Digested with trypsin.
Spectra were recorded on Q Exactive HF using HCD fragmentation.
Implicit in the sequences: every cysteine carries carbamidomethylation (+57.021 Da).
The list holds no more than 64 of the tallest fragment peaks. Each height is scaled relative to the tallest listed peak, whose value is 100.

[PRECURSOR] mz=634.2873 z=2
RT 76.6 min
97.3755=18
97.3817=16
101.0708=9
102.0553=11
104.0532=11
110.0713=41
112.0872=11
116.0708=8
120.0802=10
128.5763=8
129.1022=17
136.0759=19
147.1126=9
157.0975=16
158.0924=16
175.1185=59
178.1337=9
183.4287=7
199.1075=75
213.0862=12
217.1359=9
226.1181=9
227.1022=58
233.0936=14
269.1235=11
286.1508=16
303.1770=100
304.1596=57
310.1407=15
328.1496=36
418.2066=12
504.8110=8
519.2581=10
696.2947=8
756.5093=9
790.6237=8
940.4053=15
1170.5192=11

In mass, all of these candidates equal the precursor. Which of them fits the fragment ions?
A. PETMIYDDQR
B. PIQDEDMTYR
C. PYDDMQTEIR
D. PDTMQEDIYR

Answer: A, PETMIYDDQR. Matched b and y ions stand at 6 for A, 2 for B, 2 for C and 3 for D.

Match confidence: secure
Matched peaks:
m/z 175.1185: y1
m/z 303.1770: y2
m/z 418.2066: y3
m/z 696.2947: y5
m/z 227.1022: b2
m/z 328.1496: b3
m/z 158.0924: y1-NH3
m/z 286.1508: y2-NH3
m/z 310.1407: b3-H2O
m/z 199.1075: a2
m/z 233.0936: int TM
m/z 101.0708: immonium Q
m/z 102.0553: immonium E
m/z 104.0532: immonium M
m/z 112.0872: immonium R-NH3
m/z 136.0759: immonium Y